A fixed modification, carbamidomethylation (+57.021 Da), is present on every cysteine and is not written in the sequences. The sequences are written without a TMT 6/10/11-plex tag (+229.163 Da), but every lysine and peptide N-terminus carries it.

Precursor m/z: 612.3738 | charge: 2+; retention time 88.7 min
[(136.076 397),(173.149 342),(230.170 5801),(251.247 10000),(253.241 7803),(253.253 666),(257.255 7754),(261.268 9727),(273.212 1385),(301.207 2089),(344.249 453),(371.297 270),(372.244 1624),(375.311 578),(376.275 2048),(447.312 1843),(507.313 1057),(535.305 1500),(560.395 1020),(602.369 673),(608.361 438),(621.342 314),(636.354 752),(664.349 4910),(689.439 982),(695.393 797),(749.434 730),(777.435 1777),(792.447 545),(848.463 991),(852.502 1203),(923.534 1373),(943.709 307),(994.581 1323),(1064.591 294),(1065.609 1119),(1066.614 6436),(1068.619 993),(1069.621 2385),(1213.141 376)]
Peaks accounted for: 376.275: y1 | 447.312: y2 | 560.395: y3 | 689.439: y4 | 852.502: y5 | 923.534: y6 | 301.207: b1 | 372.244: b2 | 535.305: b3 | 664.349: b4 | 777.435: b5 | 848.463: b6 | 273.212: a1 | 344.249: a2 | 507.313: a3 | 636.354: a4 | 749.434: a5 | 136.076: imm Y | 230.170: whole tag
Peptide: AAYEIAK (confidence 0.98)
Mods: only the fixed ones
Molecular formula: C51[13C]8H96N10[15N]2O15
Calculated monoisotopic mass: 1222.7327 Da
Error: +0.3 ppm
Share of listed intensity explained: 38%
Backbone bonds with an ion: 6 of 6
Order taken from the database: none

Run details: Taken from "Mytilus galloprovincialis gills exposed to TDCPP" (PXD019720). The sample under study is from Mytilus galloprovincialis. Proteins were cut into peptides with trypsin. Instrument for these spectra: LTQ Orbitrap Elite.